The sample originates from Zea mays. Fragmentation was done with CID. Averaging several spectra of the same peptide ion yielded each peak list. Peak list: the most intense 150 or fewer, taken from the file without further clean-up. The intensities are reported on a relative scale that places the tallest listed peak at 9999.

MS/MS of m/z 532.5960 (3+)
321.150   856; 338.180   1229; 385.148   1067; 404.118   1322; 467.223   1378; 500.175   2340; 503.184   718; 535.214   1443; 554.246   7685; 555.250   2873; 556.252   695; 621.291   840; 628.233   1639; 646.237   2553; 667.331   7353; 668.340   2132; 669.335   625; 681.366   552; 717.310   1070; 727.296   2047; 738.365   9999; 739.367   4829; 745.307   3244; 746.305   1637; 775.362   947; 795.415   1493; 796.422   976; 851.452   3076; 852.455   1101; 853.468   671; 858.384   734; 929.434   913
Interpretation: ELC[+57.0215]DQVLALSEYR [almost certain, 99%]
PTMs: carbamidomethylation on C3
Formula: C68H110N18O24S
Calculated mass: 1594.7661 Da
Cleavages seen: 7 of 12
Order taken from the database: E1-Q5, Y12-R13
Matched peaks:
| m/z | ion |
|---|---|
| 738.365 | y6 |
| 554.246 | y4 |
| 667.331 | y5 |
| 739.367 | y6 iso1 |
| 745.307 | b6 |
| 851.452 | y7 |
| 555.250 | y4 iso1 |
| 646.237 | b5 |
| 500.175 | b4-H2O |
| 668.340 | y5 iso1 |
| 727.296 | b6-H2O |
| 628.233 | b5-H2O |
| 746.305 | b6 iso1 |
| 467.223 | y3 |
| 404.118 | C[+57.0215]DQ internal |
| 338.180 | y2 |
| 852.455 | y7 iso1 |
| 717.310 | a6 |
| 385.148 | b3-H2O |
| 929.434 | b8 |
| 321.150 | y2-NH3 |
| 858.384 | b7 |
| 503.184 | C[+57.0215]DQV internal |
| 556.252 | y4 iso2 |
| 853.468 | y7 iso2 |
| 669.335 | y5 iso2 |